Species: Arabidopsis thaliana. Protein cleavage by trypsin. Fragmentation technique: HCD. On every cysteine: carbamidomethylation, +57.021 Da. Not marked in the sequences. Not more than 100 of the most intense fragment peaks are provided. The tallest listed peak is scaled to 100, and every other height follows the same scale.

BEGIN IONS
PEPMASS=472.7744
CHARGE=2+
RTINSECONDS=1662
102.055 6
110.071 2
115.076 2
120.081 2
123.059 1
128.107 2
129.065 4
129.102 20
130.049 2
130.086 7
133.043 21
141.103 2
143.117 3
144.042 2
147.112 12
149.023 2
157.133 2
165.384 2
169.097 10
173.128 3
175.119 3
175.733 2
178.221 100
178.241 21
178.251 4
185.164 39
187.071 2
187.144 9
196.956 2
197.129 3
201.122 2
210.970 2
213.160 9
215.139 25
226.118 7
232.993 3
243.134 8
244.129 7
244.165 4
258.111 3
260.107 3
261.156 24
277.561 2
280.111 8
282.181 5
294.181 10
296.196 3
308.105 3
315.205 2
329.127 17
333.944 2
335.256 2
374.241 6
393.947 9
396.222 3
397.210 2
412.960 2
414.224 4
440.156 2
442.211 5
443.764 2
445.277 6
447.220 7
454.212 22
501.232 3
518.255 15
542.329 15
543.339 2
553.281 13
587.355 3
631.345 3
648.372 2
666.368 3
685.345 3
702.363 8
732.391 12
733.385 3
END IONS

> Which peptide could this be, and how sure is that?
VITIAGENK
Est. probability: 99%

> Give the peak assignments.
ion	m/z
y1+ +K	147.112
y2+ +N	261.156
y4+ +GE	447.220
y5+ +A	518.255
y6+ +I	631.345
y7+ +T	732.391
b2+ +VI	213.160
y1-H2O+	129.102
y1-NH3+	130.086
y2-NH3+	244.129
y5-NH3+	501.232
b3-H2O+	296.196
a2+	185.164
int. AGE	258.111
immonium E	102.055
Probably co-isolated: LECPAINK (2+), giving b2+ 243.134, y3+ 374.241, y4+ 445.277, y5+ 542.329, y6+ 702.363